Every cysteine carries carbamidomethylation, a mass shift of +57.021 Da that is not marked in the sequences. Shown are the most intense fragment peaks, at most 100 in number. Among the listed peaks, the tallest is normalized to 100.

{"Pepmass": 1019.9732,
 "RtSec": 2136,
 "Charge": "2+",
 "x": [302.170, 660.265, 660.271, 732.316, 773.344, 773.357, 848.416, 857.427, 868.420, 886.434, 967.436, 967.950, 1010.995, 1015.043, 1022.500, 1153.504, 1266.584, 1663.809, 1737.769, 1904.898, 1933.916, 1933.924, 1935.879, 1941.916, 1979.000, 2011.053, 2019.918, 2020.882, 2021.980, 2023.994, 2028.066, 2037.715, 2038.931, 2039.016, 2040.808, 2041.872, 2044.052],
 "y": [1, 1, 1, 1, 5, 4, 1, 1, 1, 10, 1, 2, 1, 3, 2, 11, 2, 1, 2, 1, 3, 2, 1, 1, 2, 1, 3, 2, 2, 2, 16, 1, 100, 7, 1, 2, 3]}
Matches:
#1 MEDLKDDSGISPEEFAQK (weak)
Precursor neutral mass: 2037.932 Da
Fragment annotation: y7 = 848.42 | y15 = 1663.81 | b6 = 732.32 | p = 2038.93

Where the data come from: The sample was taken from Chryseobacterium nematophagum. Experimental condition: material: culture supernatant (secreted proteins); time: overnight culture; extract: TCA precipitation. The digest was prepared with trypsin. The peptides were measured on timsTOF HT.